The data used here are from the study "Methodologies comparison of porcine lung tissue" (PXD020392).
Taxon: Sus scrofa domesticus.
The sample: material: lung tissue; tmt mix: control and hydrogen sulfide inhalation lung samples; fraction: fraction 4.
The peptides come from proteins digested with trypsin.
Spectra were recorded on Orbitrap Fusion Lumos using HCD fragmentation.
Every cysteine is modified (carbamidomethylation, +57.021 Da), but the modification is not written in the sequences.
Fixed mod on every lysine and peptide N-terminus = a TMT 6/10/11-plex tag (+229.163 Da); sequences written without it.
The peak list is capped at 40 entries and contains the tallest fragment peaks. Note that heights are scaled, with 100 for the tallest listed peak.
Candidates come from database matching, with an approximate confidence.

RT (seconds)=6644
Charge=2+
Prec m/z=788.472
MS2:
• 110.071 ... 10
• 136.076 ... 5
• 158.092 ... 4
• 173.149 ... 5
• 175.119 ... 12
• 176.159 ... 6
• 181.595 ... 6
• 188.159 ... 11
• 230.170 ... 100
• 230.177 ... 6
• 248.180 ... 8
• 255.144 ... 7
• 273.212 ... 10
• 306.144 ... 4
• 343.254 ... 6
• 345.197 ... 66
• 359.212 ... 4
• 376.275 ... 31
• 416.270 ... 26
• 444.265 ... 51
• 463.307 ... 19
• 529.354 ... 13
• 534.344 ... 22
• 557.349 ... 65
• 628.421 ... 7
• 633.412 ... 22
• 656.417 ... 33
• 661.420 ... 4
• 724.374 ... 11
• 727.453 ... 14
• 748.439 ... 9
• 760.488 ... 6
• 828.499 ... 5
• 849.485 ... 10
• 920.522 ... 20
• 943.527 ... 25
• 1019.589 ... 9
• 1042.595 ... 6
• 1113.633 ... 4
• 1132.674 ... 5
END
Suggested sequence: DVLVATDVASK (0.99)
Elemental formula: C64[13C]8H124N14[15N]2O22; Explained intensity: 82%; Protein match: Probable ATP-dependent RNA helicase DDX41 (DDX41, A0A8D1KDV3); Precursor neutral mass: 1574.929 Da; Order taken from the database: none
Annotation:
230.170,tag ion
345.197,b1
376.275,y1
416.270,a2
444.265,b2
463.307,y2
529.354,a3
534.344,y3
557.349,b3
628.421,a4
633.412,y4
656.417,b4
727.453,b5
748.439,y5
828.499,b6
849.485,y6
920.522,y7
943.527,b7
1019.589,y8
1042.595,b8
1113.633,b9
1132.674,y9